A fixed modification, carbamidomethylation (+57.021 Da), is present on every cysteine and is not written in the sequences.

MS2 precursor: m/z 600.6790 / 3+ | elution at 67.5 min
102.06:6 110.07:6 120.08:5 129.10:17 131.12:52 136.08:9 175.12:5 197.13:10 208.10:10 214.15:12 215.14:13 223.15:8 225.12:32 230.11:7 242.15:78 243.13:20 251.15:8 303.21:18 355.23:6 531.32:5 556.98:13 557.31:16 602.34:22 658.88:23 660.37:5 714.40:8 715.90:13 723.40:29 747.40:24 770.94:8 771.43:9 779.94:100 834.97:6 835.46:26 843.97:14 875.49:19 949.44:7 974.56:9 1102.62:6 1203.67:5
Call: IQLELTQVKSEIDRK [0.99]
Formula: C78H138N22O26; Monoisotopic mass: 1799.0153 Da; Mass error: -0.1 ppm; Cleavages seen: 12 of 14; Protein: Myosin-3 (MYH3, P11055); Protein positions: 1562-1576; Taxon: Homo sapiens; Neutral mass: 1799.015 Da
Interpreted peaks:
102.06 6 immonium E
110.07 6 ?
120.08 5 ?
129.10 17 y1-H2O+
131.12 52 ?
136.08 9 ?
175.12 5 ?
197.13 10 int. LT-H2O
208.10 10 ?
214.15 12 a2+
215.14 13 int. LT
223.15 8 ?
225.12 32 b2-NH3+
230.11 7 int. TQ
242.15 78 b2+
243.13 20 int. LE
251.15 8 ?
303.21 18 y2+
355.23 6 b3+
531.32 5 y4+
556.98 13 ?
557.31 16 ?
602.34 22 y10++
658.88 23 y11++
660.37 5 y5+
714.40 8 y12-H2O++
715.90 13 ?
723.40 29 y12++
747.40 24 y6+
770.94 8 y13-H2O++
771.43 9 y13-NH3++
779.94 100 y13++
834.97 6 y14-H2O++
835.46 26 y14-NH3++
843.97 14 y14++
875.49 19 y7+
949.44 7 ?
974.56 9 y8+
1102.62 6 y9+
1203.67 5 y10+

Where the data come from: Species sampled: Homo sapiens. Sample details: method: strong cation exchange fractionation; extract: strong cation exchange peptide fraction; fraction: SCX fraction X. The peptides come from proteins digested with trypsin. Precursors were fragmented using HCD.